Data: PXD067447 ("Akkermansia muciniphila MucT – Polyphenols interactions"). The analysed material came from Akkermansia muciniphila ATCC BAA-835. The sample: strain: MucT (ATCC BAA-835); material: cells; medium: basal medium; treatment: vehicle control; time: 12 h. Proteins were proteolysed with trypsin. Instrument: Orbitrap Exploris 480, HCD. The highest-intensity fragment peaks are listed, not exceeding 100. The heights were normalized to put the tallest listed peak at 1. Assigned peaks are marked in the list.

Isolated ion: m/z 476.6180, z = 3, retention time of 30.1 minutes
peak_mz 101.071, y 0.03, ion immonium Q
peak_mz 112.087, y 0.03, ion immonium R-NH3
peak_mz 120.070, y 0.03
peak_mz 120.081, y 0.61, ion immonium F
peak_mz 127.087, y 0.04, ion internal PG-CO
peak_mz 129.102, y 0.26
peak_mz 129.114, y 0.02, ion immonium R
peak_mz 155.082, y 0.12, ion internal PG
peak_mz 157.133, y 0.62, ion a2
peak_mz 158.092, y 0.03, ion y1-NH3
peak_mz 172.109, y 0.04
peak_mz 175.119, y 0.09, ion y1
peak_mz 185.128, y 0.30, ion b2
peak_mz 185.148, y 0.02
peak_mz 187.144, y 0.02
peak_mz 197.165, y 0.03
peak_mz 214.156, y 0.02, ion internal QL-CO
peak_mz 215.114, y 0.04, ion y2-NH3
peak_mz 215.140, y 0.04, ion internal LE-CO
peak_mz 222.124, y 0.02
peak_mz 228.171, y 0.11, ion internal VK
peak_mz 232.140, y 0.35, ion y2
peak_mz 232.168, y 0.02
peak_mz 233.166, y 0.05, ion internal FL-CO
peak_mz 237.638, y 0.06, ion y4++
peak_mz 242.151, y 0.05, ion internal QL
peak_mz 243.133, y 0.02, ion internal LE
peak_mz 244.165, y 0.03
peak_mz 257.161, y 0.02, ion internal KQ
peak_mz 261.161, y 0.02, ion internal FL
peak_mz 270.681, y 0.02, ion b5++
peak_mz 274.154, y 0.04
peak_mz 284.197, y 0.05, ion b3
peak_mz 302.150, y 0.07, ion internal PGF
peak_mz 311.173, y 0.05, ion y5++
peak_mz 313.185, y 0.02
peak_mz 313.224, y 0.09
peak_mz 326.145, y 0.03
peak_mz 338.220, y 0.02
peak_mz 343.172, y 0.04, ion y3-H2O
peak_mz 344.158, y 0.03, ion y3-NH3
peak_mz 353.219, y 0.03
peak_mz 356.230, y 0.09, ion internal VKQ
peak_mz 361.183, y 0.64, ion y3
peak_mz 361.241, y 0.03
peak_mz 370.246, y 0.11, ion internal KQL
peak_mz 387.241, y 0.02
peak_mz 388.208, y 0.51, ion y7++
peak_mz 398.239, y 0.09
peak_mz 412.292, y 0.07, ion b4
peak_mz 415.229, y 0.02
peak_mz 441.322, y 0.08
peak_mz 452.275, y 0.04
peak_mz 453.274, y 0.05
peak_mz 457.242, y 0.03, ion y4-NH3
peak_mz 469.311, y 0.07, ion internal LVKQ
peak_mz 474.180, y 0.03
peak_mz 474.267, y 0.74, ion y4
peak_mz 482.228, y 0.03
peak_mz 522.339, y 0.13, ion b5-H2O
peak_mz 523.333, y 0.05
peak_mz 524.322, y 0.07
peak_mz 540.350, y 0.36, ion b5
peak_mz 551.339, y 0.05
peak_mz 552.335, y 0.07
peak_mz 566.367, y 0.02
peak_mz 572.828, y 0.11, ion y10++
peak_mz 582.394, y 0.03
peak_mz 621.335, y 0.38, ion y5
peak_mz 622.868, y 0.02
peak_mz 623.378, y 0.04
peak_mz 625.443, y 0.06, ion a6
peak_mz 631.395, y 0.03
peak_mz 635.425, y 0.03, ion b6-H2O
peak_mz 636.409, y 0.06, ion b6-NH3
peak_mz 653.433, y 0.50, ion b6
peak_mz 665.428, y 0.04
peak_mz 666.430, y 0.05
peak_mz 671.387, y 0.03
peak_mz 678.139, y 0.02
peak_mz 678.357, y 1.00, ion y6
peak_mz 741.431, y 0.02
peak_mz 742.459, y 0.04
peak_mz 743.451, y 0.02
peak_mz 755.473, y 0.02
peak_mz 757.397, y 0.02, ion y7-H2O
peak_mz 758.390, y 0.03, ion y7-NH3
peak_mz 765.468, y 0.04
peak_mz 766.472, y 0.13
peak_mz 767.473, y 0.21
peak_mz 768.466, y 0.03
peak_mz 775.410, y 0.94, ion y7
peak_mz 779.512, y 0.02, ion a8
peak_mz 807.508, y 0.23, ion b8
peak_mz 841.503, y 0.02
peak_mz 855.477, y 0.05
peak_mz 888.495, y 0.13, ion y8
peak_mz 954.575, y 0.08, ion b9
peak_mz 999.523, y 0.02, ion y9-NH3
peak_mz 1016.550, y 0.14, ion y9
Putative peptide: ALVKQLPGFLEGR, 99%
Modified residues: none
Formula: C66H110N18O17
Monoisotopic mass: 1426.8296 Da
Error: +1.8 ppm
Matched intensity: 81%
Bond coverage: 11 of 12
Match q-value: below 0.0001
Taxon: Akkermansia muciniphila
Precursor neutral mass: 1426.832 Da
Order not shown by the fragments: A1-L2